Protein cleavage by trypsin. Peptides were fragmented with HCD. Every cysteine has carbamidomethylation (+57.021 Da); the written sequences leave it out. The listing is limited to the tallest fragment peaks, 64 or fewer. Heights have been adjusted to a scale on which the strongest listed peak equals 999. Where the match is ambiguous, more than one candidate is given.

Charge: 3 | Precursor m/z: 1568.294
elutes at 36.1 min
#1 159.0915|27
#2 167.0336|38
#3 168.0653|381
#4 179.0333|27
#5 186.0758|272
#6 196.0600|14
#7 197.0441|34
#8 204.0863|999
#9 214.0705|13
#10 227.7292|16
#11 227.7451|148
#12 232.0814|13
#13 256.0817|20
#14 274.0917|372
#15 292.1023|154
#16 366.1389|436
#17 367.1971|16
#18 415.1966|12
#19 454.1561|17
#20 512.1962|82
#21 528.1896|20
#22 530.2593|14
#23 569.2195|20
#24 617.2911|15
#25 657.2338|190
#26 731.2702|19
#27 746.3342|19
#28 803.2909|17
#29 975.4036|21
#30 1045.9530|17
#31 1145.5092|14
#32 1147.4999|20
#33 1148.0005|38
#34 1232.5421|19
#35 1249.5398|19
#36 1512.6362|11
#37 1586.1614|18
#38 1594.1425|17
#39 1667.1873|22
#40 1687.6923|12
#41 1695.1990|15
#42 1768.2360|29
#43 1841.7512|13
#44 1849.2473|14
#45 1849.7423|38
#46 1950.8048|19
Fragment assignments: y3 +GYK at 367.1971, y4 +Y at 530.2593, y5 +S at 617.2911, y6 +E at 746.3342, y8 +ND at 975.4036, y10 +GL at 1145.5092, y11 +S at 1232.5421, b3 +LDW at 415.1966, HexNAc-2H2O at 168.0653, HexNAc-H2O at 186.0758, HexNAc at 204.0863, NeuAc-H2O at 274.0917, NeuAc at 292.1023, HexHexNAc at 366.1389, HexHexNAcFuc at 512.1962, Hex2HexNAc at 528.1896, HexHexNAcNeuAc at 657.2338, Y0²⁺ at 1045.9530, Y1²⁺ at 1147.4999, W immonium at 159.0915, Y1²⁺ iso1 at 1148.0005
Proposed peptides:
* LDWLGNCSGLNDESYGYK, glycosylated (about 2612 Da of glycan, composition uncertain) (prob. 90%)